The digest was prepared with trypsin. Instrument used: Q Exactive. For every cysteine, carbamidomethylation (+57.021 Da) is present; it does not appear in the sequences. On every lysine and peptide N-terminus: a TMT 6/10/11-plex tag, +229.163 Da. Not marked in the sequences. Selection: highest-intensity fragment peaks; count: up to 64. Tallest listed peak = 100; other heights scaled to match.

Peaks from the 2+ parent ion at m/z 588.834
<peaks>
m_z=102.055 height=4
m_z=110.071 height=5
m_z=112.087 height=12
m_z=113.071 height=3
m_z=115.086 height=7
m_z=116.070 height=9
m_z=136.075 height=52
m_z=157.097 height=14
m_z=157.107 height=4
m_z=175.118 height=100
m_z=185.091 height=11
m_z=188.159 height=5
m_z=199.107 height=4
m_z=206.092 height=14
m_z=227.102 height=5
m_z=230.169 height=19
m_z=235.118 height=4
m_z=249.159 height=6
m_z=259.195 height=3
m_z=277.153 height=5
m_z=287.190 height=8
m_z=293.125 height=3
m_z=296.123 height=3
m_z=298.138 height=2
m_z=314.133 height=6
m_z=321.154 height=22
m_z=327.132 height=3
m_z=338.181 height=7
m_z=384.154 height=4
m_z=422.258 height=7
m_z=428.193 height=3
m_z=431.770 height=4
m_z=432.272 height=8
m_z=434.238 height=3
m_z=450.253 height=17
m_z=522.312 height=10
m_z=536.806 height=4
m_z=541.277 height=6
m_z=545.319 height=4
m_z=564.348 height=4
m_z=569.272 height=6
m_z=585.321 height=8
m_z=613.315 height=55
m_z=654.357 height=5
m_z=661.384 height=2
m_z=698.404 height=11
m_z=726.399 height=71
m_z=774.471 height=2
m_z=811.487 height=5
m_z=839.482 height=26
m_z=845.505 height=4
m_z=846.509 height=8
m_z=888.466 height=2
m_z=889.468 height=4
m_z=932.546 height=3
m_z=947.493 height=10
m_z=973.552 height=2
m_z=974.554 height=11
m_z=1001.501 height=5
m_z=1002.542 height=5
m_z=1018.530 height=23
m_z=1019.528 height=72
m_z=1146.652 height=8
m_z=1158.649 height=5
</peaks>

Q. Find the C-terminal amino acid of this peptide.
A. R = arginine.

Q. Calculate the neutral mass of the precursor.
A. 1175.653 Da; that is (m/z − 1.00728) times 2.

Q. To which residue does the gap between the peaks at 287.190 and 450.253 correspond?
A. Between the peaks lies a gap of 163.063, matching tyrosine (Y), for which the residue mass is 163.063.

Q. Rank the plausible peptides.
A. GYYLIYR, probability 95%

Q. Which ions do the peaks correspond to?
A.
ion	m/z
immonium R-NH3	112.087
immonium Y	136.075
y1-H2O	157.107
y1	175.118
intact tag	230.169
int. YL-CO	249.159
a1	259.195
int. YL	277.153
b1	287.190
y2-NH3	321.154
int. YY	327.132
y2	338.181
a2	422.258
y3-NH3	434.238
b2	450.253
y4	564.348
a3	585.321
b3	613.315
a4	698.404
b4	726.399
a5	811.487
b5	839.482
a6	974.554
b6	1002.542

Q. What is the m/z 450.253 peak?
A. m/z: 450.253 | Ion: b2 | Description: the first 2 residues (GY), charge 1+

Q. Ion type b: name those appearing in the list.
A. b1, b2, b3, b4, b5 and b6.

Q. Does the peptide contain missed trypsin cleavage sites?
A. Zero missed sites.

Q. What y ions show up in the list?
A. y1, y2 and y4.